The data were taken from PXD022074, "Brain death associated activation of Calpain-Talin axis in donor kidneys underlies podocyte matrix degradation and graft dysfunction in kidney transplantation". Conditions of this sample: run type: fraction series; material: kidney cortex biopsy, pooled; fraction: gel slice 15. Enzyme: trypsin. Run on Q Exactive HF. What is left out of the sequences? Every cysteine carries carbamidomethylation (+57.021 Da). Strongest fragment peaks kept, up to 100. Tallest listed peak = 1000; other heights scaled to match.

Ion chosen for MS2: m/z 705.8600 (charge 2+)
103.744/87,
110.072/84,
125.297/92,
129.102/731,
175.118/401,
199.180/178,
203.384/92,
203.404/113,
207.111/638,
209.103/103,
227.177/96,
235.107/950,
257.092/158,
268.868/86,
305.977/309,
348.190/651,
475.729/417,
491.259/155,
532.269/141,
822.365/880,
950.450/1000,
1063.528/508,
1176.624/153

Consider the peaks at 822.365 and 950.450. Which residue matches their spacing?
A residue mass of 128.095, that of lysine (K), matches the observed gap of 128.085.

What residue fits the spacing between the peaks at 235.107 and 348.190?
That is a gap of 113.083, so it matches leucine or isoleucine (L/I) (residue mass 113.084).

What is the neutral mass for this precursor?
With 1.00728 as the proton mass, (m/z − 1.00728) × 2 = 1409.705 Da.

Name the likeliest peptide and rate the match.
SFLLKDSETSQR - probable

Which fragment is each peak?
ion	m/z
y1	175.12
a2	207.11
b2	235.11
b3	348.19
y8 2+	475.73
y4	491.26
y9 2+	532.27
y7	822.37
y8	950.45
y9	1063.53
y10	1176.62

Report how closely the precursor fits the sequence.
The deviation from the calculated m/z of 705.8648 is -6.8 ppm.

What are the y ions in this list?
y1, y4, y7, y8, y9 and y10.